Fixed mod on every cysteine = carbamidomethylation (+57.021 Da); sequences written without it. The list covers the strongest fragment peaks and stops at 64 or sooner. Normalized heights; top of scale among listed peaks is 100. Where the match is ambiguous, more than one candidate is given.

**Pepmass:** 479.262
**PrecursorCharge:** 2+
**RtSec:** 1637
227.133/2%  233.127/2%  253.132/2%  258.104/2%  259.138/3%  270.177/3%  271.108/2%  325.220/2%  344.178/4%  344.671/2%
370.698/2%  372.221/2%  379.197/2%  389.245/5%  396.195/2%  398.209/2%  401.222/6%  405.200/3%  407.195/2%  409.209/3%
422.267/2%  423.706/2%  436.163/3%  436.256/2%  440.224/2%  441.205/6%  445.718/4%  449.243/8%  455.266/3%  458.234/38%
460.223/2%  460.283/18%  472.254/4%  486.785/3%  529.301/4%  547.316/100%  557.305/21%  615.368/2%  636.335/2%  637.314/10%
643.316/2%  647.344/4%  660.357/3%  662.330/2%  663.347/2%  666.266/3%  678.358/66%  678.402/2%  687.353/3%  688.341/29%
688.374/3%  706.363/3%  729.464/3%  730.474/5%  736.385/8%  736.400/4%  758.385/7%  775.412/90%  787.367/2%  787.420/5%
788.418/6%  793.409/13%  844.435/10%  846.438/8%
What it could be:
1. LGVMVPADR - 0.99
Elemental formula: C41H72N12O12S; Calculated monoisotopic mass: 956.5113 Da; Bonds covered: 5 of 8; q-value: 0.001; Taxon: Caulobacter vibrioides; Precursor neutral mass: 956.509 Da
Peak assignments:
458.234 → y4
557.305 → y5
688.341 → y6
344.671 → y6++
787.420 → y7
844.435 → y8
270.177 → b3
401.222 → b4
440.224 → y4-H2O
441.205 → y4-NH3

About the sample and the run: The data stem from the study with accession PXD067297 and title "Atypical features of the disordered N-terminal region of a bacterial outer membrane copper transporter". Sample source (organism): Caulobacter vibrioides NA1000. Recorded for this sample: strain: NA1000; medium: PYE. For digestion, trypsin was used. The instrument in this experiment was timsTOF Pro.